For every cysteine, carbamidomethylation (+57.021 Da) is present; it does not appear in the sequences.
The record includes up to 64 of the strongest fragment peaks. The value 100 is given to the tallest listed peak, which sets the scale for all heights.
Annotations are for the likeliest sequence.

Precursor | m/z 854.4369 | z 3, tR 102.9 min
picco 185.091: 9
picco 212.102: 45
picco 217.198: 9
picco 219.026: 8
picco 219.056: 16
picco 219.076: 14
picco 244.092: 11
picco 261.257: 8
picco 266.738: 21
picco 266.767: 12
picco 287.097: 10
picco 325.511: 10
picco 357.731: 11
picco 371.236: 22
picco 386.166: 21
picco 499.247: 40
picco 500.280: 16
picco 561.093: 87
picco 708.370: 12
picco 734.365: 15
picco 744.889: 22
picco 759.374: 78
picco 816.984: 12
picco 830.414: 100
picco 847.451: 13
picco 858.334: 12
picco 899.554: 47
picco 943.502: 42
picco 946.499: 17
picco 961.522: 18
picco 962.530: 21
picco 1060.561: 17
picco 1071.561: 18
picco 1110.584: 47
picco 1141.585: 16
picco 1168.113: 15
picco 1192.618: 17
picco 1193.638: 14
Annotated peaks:
371.236 y3
500.280 y4
759.374 y6
830.414 y7
943.502 y8
1071.561 y9
1110.584 y20²⁺
734.365 b7-H2O
Putative IDs:
- (carb)-SPNPSLLHLCGSLAQLACVEPVR | 90%
PTMs: carbamylation on the N-terminus
Molecular formula: C109H181N33O34S2
Calculated mass: 2560.2890 Da
Matched intensity: 37%
Taxon: Homo sapiens
Neutral mass: 2560.289 Da

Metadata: organism=Homo sapiens. Proteins were cut into peptides with trypsin. The experiment used HCD for fragmentation.